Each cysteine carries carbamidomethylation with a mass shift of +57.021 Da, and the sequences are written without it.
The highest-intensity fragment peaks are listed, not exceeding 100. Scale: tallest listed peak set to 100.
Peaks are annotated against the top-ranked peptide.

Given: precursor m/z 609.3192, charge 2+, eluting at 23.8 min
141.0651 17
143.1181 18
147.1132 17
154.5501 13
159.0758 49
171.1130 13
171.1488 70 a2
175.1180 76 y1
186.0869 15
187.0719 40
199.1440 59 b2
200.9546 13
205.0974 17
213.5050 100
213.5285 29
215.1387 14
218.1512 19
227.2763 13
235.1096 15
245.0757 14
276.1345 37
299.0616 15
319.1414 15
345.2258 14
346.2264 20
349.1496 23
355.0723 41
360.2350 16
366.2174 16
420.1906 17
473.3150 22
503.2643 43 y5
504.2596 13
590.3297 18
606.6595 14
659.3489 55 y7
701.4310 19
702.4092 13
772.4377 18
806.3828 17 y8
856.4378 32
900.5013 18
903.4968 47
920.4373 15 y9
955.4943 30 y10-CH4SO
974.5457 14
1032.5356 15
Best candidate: VVVNM[+15.9949]GVGEAAR (99%)
Modifications: oxidation on M5 | Elemental formula: C50H88N16O17S | Error: +0.4 ppm | From protein: Large ribosomal subunit protein uL5 (rplE, P9WH83) | Neutral mass: 1216.624 Da | Order not shown by the fragments: G6-V7, G8-A11

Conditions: The sample originates from Mycobacterium tuberculosis. Conditions of this sample: material: cells; medium: Middlebrook 7H9 with OADC; extract: whole-cell lysate, in-gel trypsin digest. The protein sample was treated with trypsin for digestion. Spectra from Q Exactive.